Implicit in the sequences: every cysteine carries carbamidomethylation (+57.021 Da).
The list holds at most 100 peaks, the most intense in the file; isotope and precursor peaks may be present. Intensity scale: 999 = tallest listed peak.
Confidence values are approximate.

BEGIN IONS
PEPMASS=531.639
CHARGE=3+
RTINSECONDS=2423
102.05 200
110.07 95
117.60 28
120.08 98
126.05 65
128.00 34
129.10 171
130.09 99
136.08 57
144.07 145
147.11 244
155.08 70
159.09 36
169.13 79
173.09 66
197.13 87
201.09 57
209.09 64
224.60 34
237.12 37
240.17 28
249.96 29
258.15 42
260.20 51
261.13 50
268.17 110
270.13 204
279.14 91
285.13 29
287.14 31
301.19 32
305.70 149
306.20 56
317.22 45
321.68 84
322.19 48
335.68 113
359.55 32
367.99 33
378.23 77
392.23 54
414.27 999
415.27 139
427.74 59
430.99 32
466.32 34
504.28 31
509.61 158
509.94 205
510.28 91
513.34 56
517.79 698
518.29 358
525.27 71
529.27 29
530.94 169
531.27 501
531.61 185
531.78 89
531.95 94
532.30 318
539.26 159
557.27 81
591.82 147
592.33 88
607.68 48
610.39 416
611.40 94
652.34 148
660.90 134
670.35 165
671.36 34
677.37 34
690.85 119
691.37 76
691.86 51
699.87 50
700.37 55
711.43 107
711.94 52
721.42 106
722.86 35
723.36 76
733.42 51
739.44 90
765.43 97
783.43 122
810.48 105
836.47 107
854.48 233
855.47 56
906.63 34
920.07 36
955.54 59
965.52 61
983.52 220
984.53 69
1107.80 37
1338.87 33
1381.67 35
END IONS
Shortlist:
1. (ac)-ETQRLLAEPVPGIK (0.99)
PTMs: acetylation on the N-terminus; Elemental formula: C71H121N19O22; Theoretical neutral mass: 1591.8934 Da; Observed mass: 1591.895 Da; Order taken from the database: Q3-R4
Peak identities: 147.11 (y1) | 260.20 (y2) | 317.22 (y3) | 414.27 (y4) | 513.34 (y5) | 610.39 (y6) | 305.70 (y6^2) | 739.44 (y7) | 810.48 (y8) | 660.90 (y12^2) | 711.43 (y13^2) | 557.27 (b4) | 279.14 (b4^2) | 670.35 (b5) | 335.68 (b5^2) | 783.43 (b6) | 392.23 (b6^2) | 854.48 (b7) | 427.74 (b7^2) | 983.52 (b8) | 129.10 (y1-H2O) | 130.09 (y1-NH3) | 721.42 (y7-H2O) | 539.26 (b4-H2O) | 270.13 (b4-H2O^2) | 652.34 (b5-H2O) | 765.43 (b6-H2O) | 836.47 (b7-H2O) | 965.52 (b8-H2O) | 144.07 (a1) | 529.27 (a4) | 155.08 (PG internal) | 169.13 (PV-CO internal) | 173.09 (AE-CO internal) | 197.13 (PV internal) | 201.09 (AE internal) | 268.17 (PGI internal) | 102.05 (immonium E) | 415.27 (y4 13C) | 611.40 (y6 13C) | 671.36 (b5 13C) | 711.94 (y13^2 13C) | 855.47 (b7 13C) | 984.53 (b8 13C)

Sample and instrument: Species of origin: Homo sapiens. The proteins had been digested by trypsin. Ion dissociation was performed by HCD.